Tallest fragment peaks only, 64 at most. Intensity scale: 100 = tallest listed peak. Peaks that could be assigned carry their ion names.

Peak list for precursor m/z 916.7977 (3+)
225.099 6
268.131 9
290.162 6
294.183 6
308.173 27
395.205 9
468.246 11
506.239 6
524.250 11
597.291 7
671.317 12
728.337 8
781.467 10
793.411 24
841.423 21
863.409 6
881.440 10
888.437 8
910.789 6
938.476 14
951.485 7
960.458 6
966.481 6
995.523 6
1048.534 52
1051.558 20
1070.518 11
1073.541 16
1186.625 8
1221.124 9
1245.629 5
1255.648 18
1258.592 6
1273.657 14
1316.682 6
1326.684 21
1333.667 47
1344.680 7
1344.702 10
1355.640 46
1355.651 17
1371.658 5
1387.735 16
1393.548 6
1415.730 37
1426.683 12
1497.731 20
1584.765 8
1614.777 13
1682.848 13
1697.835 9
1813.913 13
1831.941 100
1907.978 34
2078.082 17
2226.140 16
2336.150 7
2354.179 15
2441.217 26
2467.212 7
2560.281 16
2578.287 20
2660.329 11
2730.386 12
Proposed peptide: unassigned
Precursor neutral mass: 2747.371 Da

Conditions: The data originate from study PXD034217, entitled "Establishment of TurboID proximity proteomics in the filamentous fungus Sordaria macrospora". The specimen is from Sordaria macrospora. Recorded for this sample: material: mycelium; medium: Sordaria Westergaard's medium with 50 nM biotin and 40 mg/L arginine; time: 4 days growth; treatment: biotin boost 10 µM, 30 min; extract: biotin affinity purification (Strep-Tactin). The digest was prepared with trypsin. Spectra from Q Exactive HF. Charge deconvolution was applied to those fragments whose charge was readable.